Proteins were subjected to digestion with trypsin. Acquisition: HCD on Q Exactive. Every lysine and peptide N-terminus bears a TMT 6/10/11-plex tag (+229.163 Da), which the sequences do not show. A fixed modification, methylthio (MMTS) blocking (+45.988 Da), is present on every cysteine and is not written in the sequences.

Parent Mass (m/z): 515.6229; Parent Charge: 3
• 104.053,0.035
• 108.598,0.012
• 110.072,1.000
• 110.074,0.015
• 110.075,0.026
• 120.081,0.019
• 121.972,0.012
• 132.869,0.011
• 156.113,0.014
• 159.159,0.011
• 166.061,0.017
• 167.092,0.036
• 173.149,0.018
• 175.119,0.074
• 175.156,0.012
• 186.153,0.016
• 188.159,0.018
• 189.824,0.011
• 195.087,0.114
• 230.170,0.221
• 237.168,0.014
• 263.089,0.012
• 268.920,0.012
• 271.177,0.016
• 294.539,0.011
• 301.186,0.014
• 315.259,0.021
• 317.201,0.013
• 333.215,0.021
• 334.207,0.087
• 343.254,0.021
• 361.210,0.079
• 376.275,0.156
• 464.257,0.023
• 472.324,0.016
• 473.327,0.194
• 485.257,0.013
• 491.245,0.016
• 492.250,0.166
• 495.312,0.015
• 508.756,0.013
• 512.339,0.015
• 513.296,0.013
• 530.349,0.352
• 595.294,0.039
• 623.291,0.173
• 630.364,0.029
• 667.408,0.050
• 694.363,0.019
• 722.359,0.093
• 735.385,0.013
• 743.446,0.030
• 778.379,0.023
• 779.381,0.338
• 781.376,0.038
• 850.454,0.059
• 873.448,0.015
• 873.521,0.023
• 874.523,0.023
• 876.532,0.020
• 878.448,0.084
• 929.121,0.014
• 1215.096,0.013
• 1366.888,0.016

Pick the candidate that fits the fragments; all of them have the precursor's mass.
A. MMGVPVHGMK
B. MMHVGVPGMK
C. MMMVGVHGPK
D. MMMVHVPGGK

Candidate C.

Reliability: 0.99
Peak identities: 104.05 [imm. M] | 110.07 [imm. H] | 167.09 [internal-HG-CO] | 195.09 [internal-HG] | 230.17 [intact tag] | 237.17 [y(2)²⁺] | 263.09 [internal-MM] | 333.22 [a(1)] | 334.21 [y(4)²⁺] | 361.21 [b(1)] | 376.28 [y(1)] | 464.26 [a(2)] | 473.33 [y(2)] | 492.25 [b(2)] | 512.34 [y(3)-H2O] | 530.35 [y(3)] | 595.29 [a(3)] | 623.29 [b(3)] | 667.41 [y(4)] | 694.36 [a(4)] | 722.36 [b(4)] | 779.38 [b(5)] | 850.45 [a(6)] | 878.45 [b(6)]